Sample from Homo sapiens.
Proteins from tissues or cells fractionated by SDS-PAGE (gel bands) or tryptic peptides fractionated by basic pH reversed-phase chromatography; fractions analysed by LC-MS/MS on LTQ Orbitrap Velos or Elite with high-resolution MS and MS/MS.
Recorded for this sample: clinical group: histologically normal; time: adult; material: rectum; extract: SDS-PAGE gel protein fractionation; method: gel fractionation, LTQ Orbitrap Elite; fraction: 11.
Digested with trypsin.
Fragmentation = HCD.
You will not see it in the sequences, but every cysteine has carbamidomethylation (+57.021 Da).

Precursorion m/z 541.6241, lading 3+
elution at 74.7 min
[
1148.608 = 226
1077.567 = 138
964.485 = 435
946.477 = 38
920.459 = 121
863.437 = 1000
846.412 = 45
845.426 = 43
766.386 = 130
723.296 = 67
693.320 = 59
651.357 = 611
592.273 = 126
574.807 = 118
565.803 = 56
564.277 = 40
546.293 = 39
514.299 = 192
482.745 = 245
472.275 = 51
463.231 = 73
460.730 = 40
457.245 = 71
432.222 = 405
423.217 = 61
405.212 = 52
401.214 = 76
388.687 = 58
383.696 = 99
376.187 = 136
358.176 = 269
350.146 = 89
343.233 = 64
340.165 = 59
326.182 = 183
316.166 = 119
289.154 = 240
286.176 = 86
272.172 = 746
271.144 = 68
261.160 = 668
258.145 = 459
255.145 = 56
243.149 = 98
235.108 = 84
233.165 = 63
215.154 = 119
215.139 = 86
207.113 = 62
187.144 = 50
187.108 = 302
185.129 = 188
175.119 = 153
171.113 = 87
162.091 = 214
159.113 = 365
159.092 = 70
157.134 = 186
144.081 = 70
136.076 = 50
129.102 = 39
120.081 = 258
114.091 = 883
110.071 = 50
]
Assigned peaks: y1 +R 175.119; y2 +P 272.172; y3 +E 401.214; y4 +L 514.299; y5 +H 651.357; y5^2 326.182; y6 +D 766.386; y6^2 383.696; y7 +P 863.437; y7^2 432.222; y8 +T 964.485; y8^2 482.745; y9 +I 1077.567; y10 +A 1148.608; y10^2 574.807; b2 +[+42.0106]-VF 289.154; b3 +S 376.187; b5 +VA 546.293; y2-17 255.145; y7-18 845.426; y7-17 846.412; y7-18^2 423.217; y8-18 946.477; y10-18^2 565.803; b2-18 271.144; b3-18 358.176; b4-18 457.245; a1 114.091; a2 261.160; int AI-28 157.134; int SV-28 159.113; int VA 171.113; int AI 185.129; int SV 187.108; int IT-28 187.144; int FS-28 207.113; int IT 215.139; int FS 235.108; int SVA 258.145; int AIT 286.176; int PDH 350.146; int FSVA 405.212; int PDHL 463.231; int PDHLE 592.273; immonium H 110.071; immonium F 120.081
Proposed sequence: [+42.0106]-VFSVAITPDHLEPR (0.99)
Chemical formula: C74H115N19O22
Calculated mass: 1621.8464 Da
Matched intensity: 88%
Bond coverage: 12 of 13
Protein match: Collagen alpha-1(VI) chain (COL6A1, P12109)
Position in protein: 186-199
Species: Homo sapiens
Order not shown by the fragments: V1-F2